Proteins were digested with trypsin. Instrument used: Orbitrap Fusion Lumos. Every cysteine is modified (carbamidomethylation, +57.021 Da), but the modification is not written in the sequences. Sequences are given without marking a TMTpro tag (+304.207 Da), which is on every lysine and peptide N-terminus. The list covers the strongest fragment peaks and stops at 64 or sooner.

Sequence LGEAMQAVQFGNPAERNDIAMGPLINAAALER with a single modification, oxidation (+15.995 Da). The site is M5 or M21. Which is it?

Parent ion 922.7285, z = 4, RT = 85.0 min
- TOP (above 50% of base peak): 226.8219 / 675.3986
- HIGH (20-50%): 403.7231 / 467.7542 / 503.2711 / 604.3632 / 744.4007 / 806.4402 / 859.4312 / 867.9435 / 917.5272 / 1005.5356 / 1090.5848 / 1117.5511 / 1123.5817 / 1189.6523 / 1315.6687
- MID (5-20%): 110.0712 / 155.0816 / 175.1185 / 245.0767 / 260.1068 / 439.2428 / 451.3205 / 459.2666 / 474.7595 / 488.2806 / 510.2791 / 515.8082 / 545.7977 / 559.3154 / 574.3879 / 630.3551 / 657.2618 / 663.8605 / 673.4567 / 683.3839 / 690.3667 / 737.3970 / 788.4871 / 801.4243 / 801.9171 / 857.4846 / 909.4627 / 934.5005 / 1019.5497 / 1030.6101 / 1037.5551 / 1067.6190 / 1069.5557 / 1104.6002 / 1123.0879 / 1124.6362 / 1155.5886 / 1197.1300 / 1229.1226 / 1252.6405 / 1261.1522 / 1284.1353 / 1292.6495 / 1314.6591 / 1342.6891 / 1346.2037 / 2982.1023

The peptide is LGEAMQAVQFGNPAERNDIAM[Oxidation]GPLINAAALER, with the modification on M21. When tested against b5 at 806.4402, b7 at 1005.5356 and b8 at 1104.6002, the placement at M21 holds and the placement at M5 does not.

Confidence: 99%
Peak annotations: 175.1185 = y1; 488.2806 = y4; 559.3154 = y5; 604.3632 = b3; 630.3551 = y6; 675.3986 = b4; 744.4007 = y7; 806.4402 = b5; 857.4846 = y8; 934.5005 = b6; 1005.5356 = b7; 1037.5551 = y20-CH4SO^2; 1067.6190 = y10; 1069.5557 = y20^2; 1104.6002 = b8; 1124.6362 = y11; 1284.1353 = y24-NH3^2; 1292.6495 = y24^2